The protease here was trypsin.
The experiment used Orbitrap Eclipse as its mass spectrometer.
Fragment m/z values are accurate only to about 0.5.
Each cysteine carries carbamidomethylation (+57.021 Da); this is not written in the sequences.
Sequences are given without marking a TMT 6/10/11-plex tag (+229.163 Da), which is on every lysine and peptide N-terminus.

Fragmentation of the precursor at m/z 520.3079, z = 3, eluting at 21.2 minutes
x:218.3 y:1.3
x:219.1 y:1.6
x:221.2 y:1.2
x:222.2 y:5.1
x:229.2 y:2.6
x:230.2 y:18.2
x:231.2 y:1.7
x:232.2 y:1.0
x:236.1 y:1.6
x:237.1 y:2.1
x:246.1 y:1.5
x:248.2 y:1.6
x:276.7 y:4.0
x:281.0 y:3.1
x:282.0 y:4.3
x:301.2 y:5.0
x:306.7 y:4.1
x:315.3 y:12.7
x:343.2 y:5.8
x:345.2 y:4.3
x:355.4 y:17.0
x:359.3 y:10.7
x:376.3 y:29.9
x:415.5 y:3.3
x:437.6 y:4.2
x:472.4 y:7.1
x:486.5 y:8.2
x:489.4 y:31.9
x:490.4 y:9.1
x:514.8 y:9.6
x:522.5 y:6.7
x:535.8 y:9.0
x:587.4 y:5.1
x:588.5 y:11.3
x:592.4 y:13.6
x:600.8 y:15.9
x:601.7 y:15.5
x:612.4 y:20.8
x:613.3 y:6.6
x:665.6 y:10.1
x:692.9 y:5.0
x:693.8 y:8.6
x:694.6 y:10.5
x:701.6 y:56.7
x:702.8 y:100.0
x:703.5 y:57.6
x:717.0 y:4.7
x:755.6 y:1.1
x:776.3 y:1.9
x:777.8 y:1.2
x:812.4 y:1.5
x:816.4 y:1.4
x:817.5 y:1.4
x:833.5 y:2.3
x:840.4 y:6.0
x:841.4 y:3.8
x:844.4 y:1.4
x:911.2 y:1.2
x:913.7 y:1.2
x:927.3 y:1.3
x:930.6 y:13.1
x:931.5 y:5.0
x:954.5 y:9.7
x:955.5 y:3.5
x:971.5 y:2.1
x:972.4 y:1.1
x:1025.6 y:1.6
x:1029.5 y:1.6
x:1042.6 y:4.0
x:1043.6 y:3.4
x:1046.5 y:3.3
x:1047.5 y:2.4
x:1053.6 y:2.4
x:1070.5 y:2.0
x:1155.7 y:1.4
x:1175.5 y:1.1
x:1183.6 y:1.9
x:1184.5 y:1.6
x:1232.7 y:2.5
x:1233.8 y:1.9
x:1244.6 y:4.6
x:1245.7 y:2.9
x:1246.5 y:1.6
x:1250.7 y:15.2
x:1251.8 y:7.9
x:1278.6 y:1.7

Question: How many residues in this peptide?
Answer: Length: 10 residues.

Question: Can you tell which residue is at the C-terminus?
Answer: Lysine, symbol K.

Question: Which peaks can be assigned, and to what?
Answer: 376.3 = y1; 489.4 = y2; 588.5 = y3; 343.2 = b1; 587.4 = b3; 971.5 = b7; 486.5 = b7²⁺; 535.8 = b8²⁺; 592.4 = b9²⁺; 472.4 = y2-NH3; 315.3 = a1; 359.3 = y1-NH3 or y4²⁺; 514.8 = p-H2O³⁺; 490.4 = y2 13C; 972.4 = b7 13C

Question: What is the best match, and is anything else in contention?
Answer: {"LDEASPEVIK": "99%"}

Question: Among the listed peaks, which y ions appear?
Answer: y1, y2 and y3.

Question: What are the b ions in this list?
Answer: b1, b3, b7, b8 and b9.

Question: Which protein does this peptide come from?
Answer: Zinc finger Y-chromosomal protein 1 (Zfy1, P10925), residues 232 to 241; the same sequence is also encoded elsewhere (other genes: 1).

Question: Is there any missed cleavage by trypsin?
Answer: It has none.